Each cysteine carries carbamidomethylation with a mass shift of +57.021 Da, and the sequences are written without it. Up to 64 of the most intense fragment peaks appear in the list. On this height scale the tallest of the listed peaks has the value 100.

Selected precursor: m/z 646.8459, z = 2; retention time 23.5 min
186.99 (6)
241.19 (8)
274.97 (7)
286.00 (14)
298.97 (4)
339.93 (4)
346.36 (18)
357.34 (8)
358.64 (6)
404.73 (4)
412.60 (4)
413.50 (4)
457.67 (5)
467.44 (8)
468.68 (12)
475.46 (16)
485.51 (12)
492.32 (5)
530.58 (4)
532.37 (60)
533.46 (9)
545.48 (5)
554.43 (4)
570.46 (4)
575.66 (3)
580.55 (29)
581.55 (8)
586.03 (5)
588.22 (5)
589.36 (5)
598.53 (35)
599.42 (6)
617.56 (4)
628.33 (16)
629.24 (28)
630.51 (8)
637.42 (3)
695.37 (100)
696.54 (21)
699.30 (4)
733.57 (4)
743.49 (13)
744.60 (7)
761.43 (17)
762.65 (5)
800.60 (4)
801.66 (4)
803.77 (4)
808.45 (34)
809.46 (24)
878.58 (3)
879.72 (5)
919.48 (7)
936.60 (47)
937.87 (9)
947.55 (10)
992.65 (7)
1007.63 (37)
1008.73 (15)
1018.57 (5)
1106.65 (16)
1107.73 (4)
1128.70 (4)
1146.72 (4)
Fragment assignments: y4 346.36 | y5 +E 475.46 | y6 +G 532.37 | y7 +Y 695.37 | y8 +L 808.45 | y9 +Q 936.60 | y10 +A 1007.63 | y11 +V 1106.65 | b3 +SVV 286.00 | b4 +A 357.34 | b5 +Q 485.51 | b6 +L 598.53 | b7 +Y 761.43 | b9 +GE 947.55 | b10 +A 1018.57 | b12 +GA 1146.72 | b5-H2O 467.44 | b6-H2O 580.55 | b7-H2O 743.49 | b8-H2O 800.60 | b12-H2O 1128.70 | a6 570.46 | a7 733.57 | y6 13C 533.46 | b6-H2O 13C 581.55 | b6 13C 599.42 | y7 13C 696.54 | y10 13C 1008.73 | y11 13C 1107.73
Peptide: SVVAQLYGEAGAK
ID confidence: firm, 99%
Mods: none; Elemental formula: C57H93N15O19; Precursor mass error: +0.0 ppm; Explained intensity: 70%; Bond coverage: 10 of 12; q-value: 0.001; Species: Streptomyces lividans; Measured neutral mass: 1291.677 Da

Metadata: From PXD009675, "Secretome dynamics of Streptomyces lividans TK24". Species of origin: Streptomyces lividans TK24. Sample conditions: strain: TK24; material: culture supernatant (secretome); medium: minimal medium; time: late-log exponential phase; method: in-solution digestion. Digestion was done with trypsin. The data were collected using CID fragmentation. Fragment tolerance: 0.5 m/z.